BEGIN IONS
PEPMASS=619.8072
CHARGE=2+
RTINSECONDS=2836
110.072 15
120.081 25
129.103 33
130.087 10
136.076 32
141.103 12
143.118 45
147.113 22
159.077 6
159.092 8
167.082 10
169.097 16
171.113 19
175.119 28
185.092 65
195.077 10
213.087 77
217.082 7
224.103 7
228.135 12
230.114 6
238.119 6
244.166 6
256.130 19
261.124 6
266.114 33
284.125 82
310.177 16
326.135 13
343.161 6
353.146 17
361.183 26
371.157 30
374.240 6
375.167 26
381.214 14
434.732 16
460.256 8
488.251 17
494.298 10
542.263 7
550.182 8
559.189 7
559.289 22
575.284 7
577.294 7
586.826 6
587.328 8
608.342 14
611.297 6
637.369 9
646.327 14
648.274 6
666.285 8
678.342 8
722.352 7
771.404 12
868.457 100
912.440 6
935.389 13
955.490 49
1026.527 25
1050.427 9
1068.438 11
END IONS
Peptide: N(+0.98)PASPYNLAYK [confident, 99%]
Monoisotopic mass: 1237.5979 Da
Matched intensity: 69%
Species: Homo sapiens
Measured neutral mass: 1237.600 Da
Order taken from the database: N1-P2
Annotation:
- y7, 868.457
- b3, 284.125
- b2, 213.087
- a2, 185.092
- y8, 955.490
- y1-H2O, 129.103
- b3-H2O, 266.114
- immonium Y, 136.076
- b4, 371.157
- internal PYN, 375.167
- y9, 1026.527
- internal PYNLA, 559.289
- y1, 147.113
- a3, 256.130
- internal PYNL, 488.251
- b4-H2O, 353.146
- internal PA, 169.097
- y7²⁺, 434.732
- y2, 310.177
- y3, 381.214
- y5, 608.342
- y6, 771.404
- internal NL, 228.135
- internal PA-CO, 141.103
- y1-NH3, 130.087
- b2-H2O, 195.077
- y4, 494.298
- internal PYNLAY, 722.352
- a4, 343.161
- precursor-NH3²⁺, 611.297
- internal PY, 261.124
- internal AS, 159.077

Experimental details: The sample analysed here came from Homo sapiens. Conditions of this sample: material: bladder tissue; method: LC-MS/MS, Q Exactive HF. The protease here was trypsin. Fragmentation method: HCD.